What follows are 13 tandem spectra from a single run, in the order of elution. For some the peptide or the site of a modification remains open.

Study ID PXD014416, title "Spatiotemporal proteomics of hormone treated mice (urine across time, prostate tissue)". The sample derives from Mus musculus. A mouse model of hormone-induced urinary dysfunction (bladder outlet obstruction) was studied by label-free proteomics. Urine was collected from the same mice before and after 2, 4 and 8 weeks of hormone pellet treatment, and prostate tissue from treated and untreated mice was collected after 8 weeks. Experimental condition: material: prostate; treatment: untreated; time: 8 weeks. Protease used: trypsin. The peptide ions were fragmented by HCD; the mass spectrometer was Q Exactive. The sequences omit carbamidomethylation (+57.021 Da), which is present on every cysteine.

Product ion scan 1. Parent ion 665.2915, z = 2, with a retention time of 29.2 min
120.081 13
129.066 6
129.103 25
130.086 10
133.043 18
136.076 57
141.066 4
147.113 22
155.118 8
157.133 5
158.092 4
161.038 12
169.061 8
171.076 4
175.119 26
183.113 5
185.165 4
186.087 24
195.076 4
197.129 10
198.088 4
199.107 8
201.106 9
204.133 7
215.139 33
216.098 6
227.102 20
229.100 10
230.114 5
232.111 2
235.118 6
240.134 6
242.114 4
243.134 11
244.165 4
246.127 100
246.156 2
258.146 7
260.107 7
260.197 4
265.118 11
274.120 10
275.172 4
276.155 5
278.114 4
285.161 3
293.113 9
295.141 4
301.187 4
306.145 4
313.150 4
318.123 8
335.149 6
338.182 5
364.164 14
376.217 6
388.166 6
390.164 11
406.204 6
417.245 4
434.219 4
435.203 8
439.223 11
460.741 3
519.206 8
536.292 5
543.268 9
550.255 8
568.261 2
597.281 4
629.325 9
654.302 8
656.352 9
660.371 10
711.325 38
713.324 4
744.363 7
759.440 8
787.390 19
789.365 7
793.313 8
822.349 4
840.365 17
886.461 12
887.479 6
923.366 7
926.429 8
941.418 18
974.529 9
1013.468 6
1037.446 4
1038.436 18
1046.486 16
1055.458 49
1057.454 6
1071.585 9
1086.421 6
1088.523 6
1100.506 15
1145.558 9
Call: CINTEGGYVCR selected as M+1
P(correct): 99%
Competing matches: none in contention
Explained intensity: 38% | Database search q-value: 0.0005 | Precursor neutral mass: 1328.568 Da (M+1 peak)
Ion assignments:
a2 246.127
imm(Y) 136.076
y9 1055.458
y6 711.325
y1 175.119
a1 133.043
y8 941.418
y9-NH3 1038.436
y7 840.365
b2 274.120
y2-NH3 318.123
y5 654.302
y2 335.149
b3 388.166
y3 434.219
y4 597.281
int. GGY 278.114
y9-H2O 1037.446
y1-NH3 158.092
y7-H2O 822.349

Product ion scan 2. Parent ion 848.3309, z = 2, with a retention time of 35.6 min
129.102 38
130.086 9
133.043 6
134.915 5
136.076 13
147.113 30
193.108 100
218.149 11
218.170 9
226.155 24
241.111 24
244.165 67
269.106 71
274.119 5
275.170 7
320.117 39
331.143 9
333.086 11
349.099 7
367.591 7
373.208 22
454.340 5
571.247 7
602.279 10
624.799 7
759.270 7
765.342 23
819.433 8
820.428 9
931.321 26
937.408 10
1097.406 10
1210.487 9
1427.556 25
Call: no reliable match
Precursor neutral mass: 1694.647 Da

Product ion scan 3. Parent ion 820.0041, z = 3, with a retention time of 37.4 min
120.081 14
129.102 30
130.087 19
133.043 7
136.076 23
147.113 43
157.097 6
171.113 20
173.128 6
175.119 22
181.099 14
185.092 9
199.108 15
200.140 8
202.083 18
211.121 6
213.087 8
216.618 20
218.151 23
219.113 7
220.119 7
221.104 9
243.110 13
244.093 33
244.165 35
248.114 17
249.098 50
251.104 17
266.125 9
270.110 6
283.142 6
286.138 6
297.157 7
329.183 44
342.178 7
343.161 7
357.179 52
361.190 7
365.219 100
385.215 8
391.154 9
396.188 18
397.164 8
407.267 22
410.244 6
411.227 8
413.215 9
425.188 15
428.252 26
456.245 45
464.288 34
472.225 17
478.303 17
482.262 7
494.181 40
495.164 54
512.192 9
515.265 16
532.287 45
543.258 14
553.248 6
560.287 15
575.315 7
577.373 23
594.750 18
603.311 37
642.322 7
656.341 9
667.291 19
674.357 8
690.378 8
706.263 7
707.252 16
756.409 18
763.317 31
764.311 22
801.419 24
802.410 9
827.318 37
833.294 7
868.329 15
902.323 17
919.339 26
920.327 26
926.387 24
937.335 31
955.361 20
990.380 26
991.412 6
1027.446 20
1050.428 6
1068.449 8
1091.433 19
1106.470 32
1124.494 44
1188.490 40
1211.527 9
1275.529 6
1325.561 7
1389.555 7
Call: QHMDPDGSSINSPTYCNQM(+15.99)MK selected as M+1
P(correct): 55%
Competing matches: QHMDPDGSSINSPTYCNQMM(+15.99)K selected as M+1 (40%)
The site of the modification is ambiguous.
Precursor neutral mass: 2456.990 Da (M+1 peak)
Ion assignments for the leading candidate:
b4-NH3 495.164
b2-NH3 249.098
y9-CH4SO 1124.494
y1 147.113
y9 1188.490
b4-H2O 494.181
y6 827.318
b9-H2O 937.335
y1-H2O 129.102
y7 990.380
y7-CH4SO 926.387
imm(Y) 136.076
b9 955.361
y8 1091.433
y1-NH3 130.087
y5 667.291
y9^2 594.750
b2-H2O 248.114
b6-NH3 707.252
b8 868.329
y3 425.188
y10-CH4SO 1211.527
b4 512.192
b2 266.125
b7^2 391.154
b3 397.164
b10 1068.449
y3-CH4SO 361.190
imm(C(cam)) 133.043
y11 1389.555
y11-CH4SO 1325.561
b6-H2O 706.263
b10-H2O 1050.428
int. PDG 270.110
int. SPT 286.138
y4 553.248
y10 1275.529

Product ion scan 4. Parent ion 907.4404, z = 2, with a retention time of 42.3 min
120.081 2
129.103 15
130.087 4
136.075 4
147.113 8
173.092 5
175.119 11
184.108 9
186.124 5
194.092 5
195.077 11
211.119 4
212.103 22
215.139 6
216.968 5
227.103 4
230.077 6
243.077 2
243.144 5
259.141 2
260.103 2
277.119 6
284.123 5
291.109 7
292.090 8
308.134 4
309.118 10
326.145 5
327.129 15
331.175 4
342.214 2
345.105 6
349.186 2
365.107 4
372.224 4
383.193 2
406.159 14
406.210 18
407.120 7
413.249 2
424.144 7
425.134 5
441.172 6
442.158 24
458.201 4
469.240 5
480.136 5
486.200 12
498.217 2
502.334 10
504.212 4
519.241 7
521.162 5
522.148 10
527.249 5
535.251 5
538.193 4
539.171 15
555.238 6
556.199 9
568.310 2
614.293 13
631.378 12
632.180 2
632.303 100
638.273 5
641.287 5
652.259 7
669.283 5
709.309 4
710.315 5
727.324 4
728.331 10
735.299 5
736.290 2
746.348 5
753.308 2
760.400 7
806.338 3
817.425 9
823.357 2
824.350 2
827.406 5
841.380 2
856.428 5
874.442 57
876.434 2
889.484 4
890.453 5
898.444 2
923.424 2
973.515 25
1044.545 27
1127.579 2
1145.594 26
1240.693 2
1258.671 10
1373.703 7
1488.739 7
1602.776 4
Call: NPNDDLTAVGGKPEGW(+15.99)K
P(correct): 90%
Competing matches: none in contention
Explained intensity: 72% | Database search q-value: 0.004 | Precursor neutral mass: 1812.866 Da
Ion assignments:
y5 632.303
y8 874.442
y10 1044.545
y11 1145.594
y9 973.515
int. PNDD 442.158
b2 212.103
y3 406.210
y1-H2O 129.103
b5-NH3 539.171
int. PND 327.129
y5-H2O 614.293
int. PEGW(+15.99) 486.200
b2-NH3 195.077
y12 1258.671
b3-NH3 309.118
y7 817.425
a2 184.108
b5 556.199
y1 147.113
y13 1373.703
b6-NH3 652.259
y6 760.400
y14 1488.739
b4-NH3 424.144
int. NDD 345.105
int. ND 230.077
b4 441.172
int. LT 215.139
int. PNDDL 555.238
int. GK 186.124
int. GGK 243.144
b6 669.283
y8-H2O 856.428
y4 535.251
int. PEG 284.123
b2-H2O 194.092
a6 641.287
b3 326.145
int. TA 173.092
int. PE 227.103
b5-H2O 538.193
y2-H2O 331.175
b3-H2O 308.134
y15 1602.776
y1-NH3 130.087
y2 349.186
int. VGGK 342.214
b7-NH3 753.308
int. GW(+15.99) 260.103
y11-H2O 1127.579
b8-H2O 823.357

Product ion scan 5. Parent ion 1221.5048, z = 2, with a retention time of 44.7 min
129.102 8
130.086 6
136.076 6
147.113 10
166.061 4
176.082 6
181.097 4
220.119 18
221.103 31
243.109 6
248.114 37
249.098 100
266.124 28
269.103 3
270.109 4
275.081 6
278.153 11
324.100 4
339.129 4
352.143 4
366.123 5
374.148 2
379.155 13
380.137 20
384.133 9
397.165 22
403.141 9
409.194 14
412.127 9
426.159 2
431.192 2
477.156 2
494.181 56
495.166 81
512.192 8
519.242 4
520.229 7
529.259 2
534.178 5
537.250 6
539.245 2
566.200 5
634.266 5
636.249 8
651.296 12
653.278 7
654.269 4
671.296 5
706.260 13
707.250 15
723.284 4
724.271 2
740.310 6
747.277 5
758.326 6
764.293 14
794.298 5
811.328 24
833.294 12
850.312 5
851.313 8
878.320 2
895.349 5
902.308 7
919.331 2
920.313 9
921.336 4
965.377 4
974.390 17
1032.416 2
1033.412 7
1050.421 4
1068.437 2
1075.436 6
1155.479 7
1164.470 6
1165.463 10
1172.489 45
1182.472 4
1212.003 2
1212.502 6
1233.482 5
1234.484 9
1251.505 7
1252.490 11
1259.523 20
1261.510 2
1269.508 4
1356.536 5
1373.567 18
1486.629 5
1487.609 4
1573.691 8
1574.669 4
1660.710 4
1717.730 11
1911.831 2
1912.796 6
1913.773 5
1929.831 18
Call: QHMDPDGSSINSPTYCNQMMK selected as M+1
P(correct): 99%
Competing matches: none in contention
Explained intensity: 76% | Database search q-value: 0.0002 | Precursor neutral mass: 2440.995 Da (M+1 peak)
Ion assignments:
b2-NH3 249.098
b4-NH3 495.166
b4-H2O 494.181
y9 1172.489
b2-H2O 248.114
b2 266.124
y6 811.328
b3 397.165
b3-NH3 380.137
y10 1259.523
y11 1373.567
y17 1929.831
y7 974.390
b6-NH3 707.250
y3 409.194
b3-H2O 379.155
b6-H2O 706.260
y5 651.296
y2 278.153
b12-NH3 1252.490
y15 1717.730
y1 147.113
b11-NH3 1165.463
int. CNQ 403.141
int. HMD 384.133
b8-H2O 13C 851.313
y13 1573.691
int. PTYCN 636.249
y1-H2O 129.102
b4 512.192
b12-H2O 1251.505
y4-NH3 520.229
y4 537.250
b11-H2O 1164.470
imm(Y) 136.076
int. NQ 243.109
int. CN 275.081
y1-NH3 130.086
prec-NH3^2 1212.502
y8 1075.436
y17-NH3 1912.796
y11-NH3 1356.536
int. YCNQ 566.200
y6-NH3 794.298
b8-H2O 850.312
y5-NH3 634.266
int. CNQM 534.178
int. PDG 270.109
y4-H2O 519.242
b11 1182.472
int. YC 324.100
b10-H2O 1050.421
b12 1269.508
y14 1660.710
b10 1068.437
prec-H2O^2 1212.003
b6 724.271
int. NQM 374.148

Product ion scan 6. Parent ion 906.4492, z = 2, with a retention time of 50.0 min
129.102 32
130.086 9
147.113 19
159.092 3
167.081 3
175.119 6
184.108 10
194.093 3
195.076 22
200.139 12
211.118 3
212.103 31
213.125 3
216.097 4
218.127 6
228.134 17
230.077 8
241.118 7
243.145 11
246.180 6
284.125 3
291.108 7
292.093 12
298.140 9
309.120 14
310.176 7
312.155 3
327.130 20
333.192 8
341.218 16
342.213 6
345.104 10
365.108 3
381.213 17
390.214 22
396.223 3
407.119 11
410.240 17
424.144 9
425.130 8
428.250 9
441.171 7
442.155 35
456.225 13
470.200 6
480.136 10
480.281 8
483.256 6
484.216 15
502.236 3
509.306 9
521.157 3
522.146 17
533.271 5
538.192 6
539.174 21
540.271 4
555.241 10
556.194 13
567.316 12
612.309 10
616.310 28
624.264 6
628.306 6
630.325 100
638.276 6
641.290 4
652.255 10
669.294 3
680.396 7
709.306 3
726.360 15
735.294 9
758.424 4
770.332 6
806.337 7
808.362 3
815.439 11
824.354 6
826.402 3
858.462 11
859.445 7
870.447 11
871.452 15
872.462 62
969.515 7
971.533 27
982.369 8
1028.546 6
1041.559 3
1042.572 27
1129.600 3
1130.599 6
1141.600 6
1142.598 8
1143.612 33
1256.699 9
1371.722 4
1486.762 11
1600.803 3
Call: NPNDDLTAVGGKPE(+14.02)GWK
P(correct): 90%
Competing matches: none in contention
Explained intensity: 62% | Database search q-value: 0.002 | Precursor neutral mass: 1810.884 Da
Ion assignments:
y5 630.325
y8 872.462
int. PNDD 442.155
y11 1143.612
y1-H2O 129.102
b2 212.103
y9 971.533
y10 1042.572
b2-NH3 195.076
y3 390.214
b5-NH3 539.174
int. PND 327.130
y1 147.113
int. AVG 228.134
int. PE(+14.02)GW 484.216
b3-NH3 309.120
b5 556.194
y14 1486.762
int. GGK 243.145
y7 815.439
int. NDD 345.104
a2 184.108
y5-H2O 612.309
int. PNDDL 555.241
b6-NH3 652.255
y12 1256.699
y1-NH3 130.086
int. PE(+14.02)G 298.140
b4-NH3 424.144
int. ND 230.077
y2 333.192
b4 441.171
int. PE(+14.02) 241.118
b8-NH3 824.354
b5-H2O 538.192
int. VGGK 342.213
b7 770.332
y4 533.271
y13 1371.722
y6 758.424
y15 1600.803
imm(W) 159.092
int. PE(+14.02)-CO 213.125
b2-H2O 194.093

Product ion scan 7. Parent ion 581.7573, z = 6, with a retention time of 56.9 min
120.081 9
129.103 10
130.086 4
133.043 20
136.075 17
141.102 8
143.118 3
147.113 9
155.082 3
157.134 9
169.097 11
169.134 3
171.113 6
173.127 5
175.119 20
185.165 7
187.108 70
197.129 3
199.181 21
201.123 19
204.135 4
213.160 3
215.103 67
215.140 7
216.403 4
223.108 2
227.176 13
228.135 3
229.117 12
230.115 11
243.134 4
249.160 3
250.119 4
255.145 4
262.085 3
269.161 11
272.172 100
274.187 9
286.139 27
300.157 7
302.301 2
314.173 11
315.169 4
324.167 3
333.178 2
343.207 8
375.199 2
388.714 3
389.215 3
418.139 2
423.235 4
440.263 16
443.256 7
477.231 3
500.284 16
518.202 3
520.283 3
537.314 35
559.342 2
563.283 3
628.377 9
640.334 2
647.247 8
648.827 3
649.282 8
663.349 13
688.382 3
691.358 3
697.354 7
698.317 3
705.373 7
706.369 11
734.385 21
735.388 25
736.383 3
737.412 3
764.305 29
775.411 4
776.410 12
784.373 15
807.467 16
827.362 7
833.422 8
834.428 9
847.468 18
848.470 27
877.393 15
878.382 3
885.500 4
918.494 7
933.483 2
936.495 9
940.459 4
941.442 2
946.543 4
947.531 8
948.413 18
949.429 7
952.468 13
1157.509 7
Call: TQAGCEITCPVNSHYELCGPPCPASCPPPAR selected as M+2
P(correct): 85%
Competing matches: none in contention
Explained intensity: 18% | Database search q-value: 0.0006 | Precursor neutral mass: 3484.500 Da (M+2 peak)
Ion assignments:
y5 537.314
imm(C(cam)) 133.043
y1 175.119
imm(Y) 136.075
y4 440.263
y7 784.373
y9 952.468
b2 230.115
y5^2 269.161
b6 647.247
y3 343.207
y6 697.354
y4-NH3 423.235
y5-NH3 520.283
b5 518.202

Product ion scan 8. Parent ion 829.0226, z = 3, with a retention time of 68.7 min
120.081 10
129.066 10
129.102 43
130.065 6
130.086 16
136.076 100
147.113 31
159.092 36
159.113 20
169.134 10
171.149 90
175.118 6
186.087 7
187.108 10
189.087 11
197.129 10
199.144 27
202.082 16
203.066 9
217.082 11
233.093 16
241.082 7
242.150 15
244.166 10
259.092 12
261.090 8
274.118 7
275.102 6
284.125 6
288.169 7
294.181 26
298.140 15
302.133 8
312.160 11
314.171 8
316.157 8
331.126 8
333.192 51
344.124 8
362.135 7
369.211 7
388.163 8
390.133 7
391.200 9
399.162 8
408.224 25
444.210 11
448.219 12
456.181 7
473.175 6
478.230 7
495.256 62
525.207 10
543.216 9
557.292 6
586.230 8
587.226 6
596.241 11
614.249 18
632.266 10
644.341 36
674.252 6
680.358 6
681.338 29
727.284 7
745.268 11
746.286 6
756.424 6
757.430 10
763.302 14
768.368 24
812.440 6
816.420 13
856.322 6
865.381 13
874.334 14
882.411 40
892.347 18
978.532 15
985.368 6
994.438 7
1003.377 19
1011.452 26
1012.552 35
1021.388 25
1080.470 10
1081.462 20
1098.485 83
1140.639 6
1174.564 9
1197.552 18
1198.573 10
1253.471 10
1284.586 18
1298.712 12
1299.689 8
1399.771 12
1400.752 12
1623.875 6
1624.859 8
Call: AGGSGSGSAM(+15.99)EEYSVSENSWSNFK selected as M+1
P(correct): 90%
Competing matches: none in contention
Explained intensity: 51% | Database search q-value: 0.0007 | Precursor neutral mass: 2484.046 Da (M+1 peak)
Ion assignments:
imm(Y) 136.076
y9 1098.485
y4 495.256
y1-H2O 129.102
y7 882.411
imm(W) 159.092
y1 147.113
y5 681.338
y2 294.181
y8 1011.452
y3 408.224
y6 768.368
y9-NH3 1081.462
int. SV-CO 159.113
y10 1197.552
y11 1284.586
b9-H2O 614.249
int. NS 202.082
y1-NH3 130.086
y7-NH3 865.381
int. EE 259.092
int. SE 217.082
int. SE-CO 189.087
b9 632.266
y9-H2O 1080.470
b2 129.066
imm(F) 120.081
int. SV 187.108
y3-NH3 391.200
b8-H2O 543.216
int. NSW 388.163
b6-H2O 399.162
int. SEN 331.126
int. EE-H2O 241.082
int. SW 274.118
b7-H2O 456.181
y4-NH3 478.230
b3 186.087

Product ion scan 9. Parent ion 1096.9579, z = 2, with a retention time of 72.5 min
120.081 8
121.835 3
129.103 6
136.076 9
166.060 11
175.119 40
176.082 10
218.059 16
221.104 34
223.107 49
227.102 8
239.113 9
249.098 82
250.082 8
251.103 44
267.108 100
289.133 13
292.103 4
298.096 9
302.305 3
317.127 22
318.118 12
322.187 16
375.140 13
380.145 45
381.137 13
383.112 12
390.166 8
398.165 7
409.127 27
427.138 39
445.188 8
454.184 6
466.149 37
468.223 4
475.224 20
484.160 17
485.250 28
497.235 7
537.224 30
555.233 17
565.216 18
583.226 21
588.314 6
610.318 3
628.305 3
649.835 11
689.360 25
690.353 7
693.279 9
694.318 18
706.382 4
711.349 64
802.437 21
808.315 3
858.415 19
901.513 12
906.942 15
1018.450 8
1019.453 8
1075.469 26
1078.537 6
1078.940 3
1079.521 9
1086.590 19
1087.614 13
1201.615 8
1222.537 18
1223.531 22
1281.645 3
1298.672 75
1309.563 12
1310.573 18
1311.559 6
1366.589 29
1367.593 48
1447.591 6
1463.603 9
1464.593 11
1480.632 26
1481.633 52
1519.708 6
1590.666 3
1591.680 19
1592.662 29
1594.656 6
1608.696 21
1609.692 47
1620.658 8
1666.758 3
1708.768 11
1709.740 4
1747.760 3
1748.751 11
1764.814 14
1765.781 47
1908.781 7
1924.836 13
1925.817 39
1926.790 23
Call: EHCGVQN(+0.98)GSFGCFPEYFR selected as M+1
P(correct): 90%
Competing matches: none in contention
Explained intensity: 61% | Precursor neutral mass: 2191.901 Da (M+1 peak)
Ion assignments:
b2 267.108
b2-H2O 249.098
y5 711.349
y12 1481.633
y11 13C 1367.593
y13 1609.692
y15 1765.781
y1 175.119
y16 1925.817
b3 427.138
b4-H2O 466.149
y11 1366.589
y13-NH3 1592.662
y3 485.250
b3-H2O 409.127
y8 1075.469
y9 13C 1223.531
int. CGV 317.127
b5 583.226
y6 858.415
y13-H2O 1591.680
y10 13C 1310.573
b5-H2O 565.216
y5-NH3 694.318
y9 1222.537
b4 484.160
a5 555.233
y2 322.187
int. CG 218.059
y10 1309.563
y14 1708.768
y12-NH3 1464.593
y15-NH3 1748.751
y12-H2O 1463.603
a2 239.113
imm(Y) 136.076
int. HC 298.096
b6-H2O 693.279
y7 13C 1019.453
imm(F) 120.081
int. PE 227.102
int. PEY 390.166
y7 1018.450
int. CGVQ 445.188
y16-NH3 1908.781
int. HCGV 454.184
y3-NH3 468.223
b7-H2O 808.315
y15-H2O 1747.760

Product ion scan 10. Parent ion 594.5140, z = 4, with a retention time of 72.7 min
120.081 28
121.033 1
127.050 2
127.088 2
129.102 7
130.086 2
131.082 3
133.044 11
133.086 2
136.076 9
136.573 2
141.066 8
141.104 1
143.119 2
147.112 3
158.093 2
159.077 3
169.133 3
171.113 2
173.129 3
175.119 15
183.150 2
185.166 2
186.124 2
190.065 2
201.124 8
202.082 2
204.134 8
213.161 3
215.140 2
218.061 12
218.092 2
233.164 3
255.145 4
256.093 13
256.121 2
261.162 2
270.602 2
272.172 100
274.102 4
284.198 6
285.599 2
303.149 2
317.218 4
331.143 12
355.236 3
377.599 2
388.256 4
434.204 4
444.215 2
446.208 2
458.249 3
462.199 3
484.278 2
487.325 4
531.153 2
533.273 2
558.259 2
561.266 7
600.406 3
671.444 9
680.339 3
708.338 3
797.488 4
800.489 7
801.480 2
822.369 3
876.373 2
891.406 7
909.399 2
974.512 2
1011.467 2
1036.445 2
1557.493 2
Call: VPSNYFNSVCGLCGNFNGDPR selected as M+1
P(correct): 90%
Competing matches: none in contention
Explained intensity: 60% | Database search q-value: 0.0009 | Precursor neutral mass: 2374.027 Da (M+1 peak)
Ion assignments:
y2 272.172
imm(F) 120.081
y1 175.119
int. CGL 331.143
int. CG 218.061
imm(C(cam)) 133.044
imm(Y) 136.076
b8-H2O 891.406
b5 561.266
y2-NH3 255.145
int. PSNY 462.199
b7 822.369
a6 680.339
b6 708.338
a2 169.133
int. CG-CO 190.065
b8 909.399
y9 1036.445
int. GL-CO 143.119
a5 533.273
int. SN 202.082
y1-NH3 158.093
y5 558.259
int. GL 171.113
y4 444.215

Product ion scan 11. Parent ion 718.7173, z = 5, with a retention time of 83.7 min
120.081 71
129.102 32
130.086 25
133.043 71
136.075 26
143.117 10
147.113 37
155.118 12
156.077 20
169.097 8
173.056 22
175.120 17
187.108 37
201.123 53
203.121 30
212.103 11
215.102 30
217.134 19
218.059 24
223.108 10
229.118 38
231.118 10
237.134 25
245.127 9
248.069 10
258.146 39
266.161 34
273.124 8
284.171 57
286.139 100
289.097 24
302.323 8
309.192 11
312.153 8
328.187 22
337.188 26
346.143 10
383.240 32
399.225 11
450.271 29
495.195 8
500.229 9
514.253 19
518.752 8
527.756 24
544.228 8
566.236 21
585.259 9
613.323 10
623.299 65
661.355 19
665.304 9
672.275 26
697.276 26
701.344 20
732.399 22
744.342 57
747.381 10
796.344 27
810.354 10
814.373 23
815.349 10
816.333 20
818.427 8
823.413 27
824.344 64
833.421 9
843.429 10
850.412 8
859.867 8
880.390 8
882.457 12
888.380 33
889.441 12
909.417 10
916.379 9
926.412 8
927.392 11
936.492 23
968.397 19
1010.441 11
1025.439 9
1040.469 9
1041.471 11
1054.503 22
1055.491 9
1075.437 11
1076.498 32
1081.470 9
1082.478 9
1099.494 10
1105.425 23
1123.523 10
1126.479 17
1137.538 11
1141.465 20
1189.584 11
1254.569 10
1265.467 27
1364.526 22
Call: DGLLDVMVGDNHAAMLCGACGNFDGDRNNDVHK selected as M+2
P(correct): 95%
Competing matches: none in contention
Explained intensity: 43% | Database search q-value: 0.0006 | Precursor neutral mass: 3588.550 Da (M+2 peak)
Ion assignments:
b3 286.139
imm(C(cam)) 133.043
imm(F) 120.081
y14^2 824.344
y13^2 744.342
y2 284.171
a3 258.146
y1 147.113
y2-H2O 266.161
y16^2 888.380
y3 383.240
y1-H2O 129.102
y1-NH3 130.086
int. CGA 289.097
y9^2 527.756
int. LDV 328.187
y9 1054.503
b2 173.056
b5 514.253
y17^2 968.397
y7 882.457
b4 399.225
int. DVM 346.143
y14-H2O^2 815.349
b8 843.429
b6 613.323
y28^3 1025.439
y9-H2O^2 518.752
b18-H2O^2 926.412
y15^2 859.867

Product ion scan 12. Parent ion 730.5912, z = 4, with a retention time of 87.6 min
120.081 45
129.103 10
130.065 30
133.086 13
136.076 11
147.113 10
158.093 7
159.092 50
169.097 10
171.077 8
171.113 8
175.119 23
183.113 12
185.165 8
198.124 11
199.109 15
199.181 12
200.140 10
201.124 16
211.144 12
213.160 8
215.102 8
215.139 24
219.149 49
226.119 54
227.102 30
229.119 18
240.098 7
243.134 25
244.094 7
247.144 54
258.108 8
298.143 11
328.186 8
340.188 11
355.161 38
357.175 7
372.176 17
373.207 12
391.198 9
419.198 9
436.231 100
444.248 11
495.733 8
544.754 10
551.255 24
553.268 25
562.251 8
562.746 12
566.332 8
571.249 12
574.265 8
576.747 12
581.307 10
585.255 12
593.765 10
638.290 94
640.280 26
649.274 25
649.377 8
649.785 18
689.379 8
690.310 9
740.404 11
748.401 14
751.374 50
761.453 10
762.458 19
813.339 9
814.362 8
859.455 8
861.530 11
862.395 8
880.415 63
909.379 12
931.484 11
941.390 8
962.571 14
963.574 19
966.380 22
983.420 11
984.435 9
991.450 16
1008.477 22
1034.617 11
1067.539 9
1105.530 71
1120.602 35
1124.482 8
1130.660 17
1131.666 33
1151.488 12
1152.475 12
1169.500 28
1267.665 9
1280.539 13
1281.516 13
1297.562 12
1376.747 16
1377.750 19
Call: QDLPHGYDGWQVLDSTPQEISDGGFR selected as M+2
P(correct): 99%
Competing matches: none in contention
Explained intensity: 58% | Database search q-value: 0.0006 | Precursor neutral mass: 2918.336 Da (M+2 peak)
Ion assignments:
y4 436.231
y6 638.290
y10 1105.530
y8 880.415
int. PQ 226.119
imm(W) 159.092
y7 751.374
imm(F) 120.081
int. PQE 355.161
b10 1169.500
b11-H2O^2 640.280
y10^2 553.268
int. EI 243.134
y5 551.255
int. EI-CO 215.139
y1 175.119
y9 1008.477
int. DL 229.119
y9-NH3 991.450
int. IS 201.124
int. TP 199.109
b11-NH3 1280.539
b10-NH3 1152.475
b8-NH3 909.379
int. IS-H2O 183.113
b11 1297.562
b10-NH3^2 576.747
b10^2 585.255
b10-H2O 1151.488
int. LP 211.144
int. PQ-CO 198.124
imm(Y) 136.076
b9 983.420
y10-NH3^2 544.754
b12-NH3^2 690.310
int. VL-CO 185.165
b5-NH3 574.265
y9-H2O^2 495.733
int. QE 258.108
int. TP-CO 171.113
int. VLD 328.186
int. VL 213.160
b3 357.175
int. QE-H2O 240.098
y1-NH3 158.093
b2 244.094

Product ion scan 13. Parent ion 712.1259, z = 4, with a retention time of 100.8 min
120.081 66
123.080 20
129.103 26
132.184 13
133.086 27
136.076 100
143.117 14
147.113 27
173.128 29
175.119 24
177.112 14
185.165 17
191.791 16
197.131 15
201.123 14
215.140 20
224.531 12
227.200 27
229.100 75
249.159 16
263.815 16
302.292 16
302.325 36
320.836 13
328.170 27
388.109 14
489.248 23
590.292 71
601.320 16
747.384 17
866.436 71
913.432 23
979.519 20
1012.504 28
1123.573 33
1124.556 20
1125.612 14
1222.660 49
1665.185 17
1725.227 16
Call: GPQVTVDSEVVALPMVVGSIYITAENR selected as M+1
P(correct): 90%
Competing matches: none in contention
Explained intensity: 42% | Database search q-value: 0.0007 | Precursor neutral mass: 2844.474 Da (M+1 peak)
Ion assignments:
imm(Y) 136.076
y7 866.436
y5 590.292
y11 1222.660
y10 1123.573
b10 1012.504
int. PMV 328.170
y1 175.119
y4 489.248
b9 913.432
y8 979.519